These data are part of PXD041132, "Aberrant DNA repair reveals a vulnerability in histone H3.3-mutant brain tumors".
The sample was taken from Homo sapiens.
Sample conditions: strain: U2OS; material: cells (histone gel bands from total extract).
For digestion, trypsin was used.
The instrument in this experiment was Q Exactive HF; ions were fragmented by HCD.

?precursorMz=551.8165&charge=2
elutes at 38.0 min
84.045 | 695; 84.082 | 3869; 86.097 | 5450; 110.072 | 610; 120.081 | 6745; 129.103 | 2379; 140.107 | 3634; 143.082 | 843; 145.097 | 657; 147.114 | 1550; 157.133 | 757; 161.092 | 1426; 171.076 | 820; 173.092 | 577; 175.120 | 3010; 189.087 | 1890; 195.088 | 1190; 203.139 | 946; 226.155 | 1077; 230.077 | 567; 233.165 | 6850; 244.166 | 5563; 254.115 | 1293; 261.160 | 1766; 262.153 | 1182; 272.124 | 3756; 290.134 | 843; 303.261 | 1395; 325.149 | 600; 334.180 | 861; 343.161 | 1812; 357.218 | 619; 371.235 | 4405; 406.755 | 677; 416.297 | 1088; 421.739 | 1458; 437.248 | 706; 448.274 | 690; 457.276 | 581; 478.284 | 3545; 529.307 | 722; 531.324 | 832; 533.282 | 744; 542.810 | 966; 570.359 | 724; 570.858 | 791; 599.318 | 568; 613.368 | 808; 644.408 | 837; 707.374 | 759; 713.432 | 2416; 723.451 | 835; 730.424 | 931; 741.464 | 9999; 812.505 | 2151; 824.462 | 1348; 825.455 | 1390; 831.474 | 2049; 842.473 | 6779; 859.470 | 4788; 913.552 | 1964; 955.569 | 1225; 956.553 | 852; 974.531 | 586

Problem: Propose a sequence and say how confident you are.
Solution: FLEK[+56.0262]REPK (prob. 90%)

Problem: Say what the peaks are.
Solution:
| m/z | ion |
|---|---|
| 84.045 | immonium E-H2O |
| 84.082 | immonium K-NH3 |
| 86.097 | immonium L/I |
| 120.081 | immonium F |
| 129.103 | y1-H2O+ |
| 147.114 | y1+ |
| 226.155 | y2-H2O+ |
| 233.165 | a2+ |
| 244.166 | y2+ |
| 261.160 | b2+ |
| 357.218 | y5++ |
| 421.739 | y6++ |
| 478.284 | y7++ |
| 529.307 | y4+ |
| 542.810 | parent-H2O++ |
| 599.318 | EK[+56.0262]RE internal |
| 713.432 | y5+ |
| 730.424 | b5+ |
| 824.462 | y6-H2O+ |
| 825.455 | y6-NH3+ |
| 831.474 | a6+ |
| 842.473 | y6+ |
| 859.470 | b6+ |
| 955.569 | y7+ |

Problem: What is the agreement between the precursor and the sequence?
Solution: The calculated value is m/z 551.8164, and the resulting error is +0.2 ppm.

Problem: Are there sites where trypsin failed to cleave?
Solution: Missed cleavages: 1; C-terminal to R5.

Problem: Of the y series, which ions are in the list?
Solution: y1, y2, y4, y5, y6 and y7.

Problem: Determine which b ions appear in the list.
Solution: b2, b5 and b6.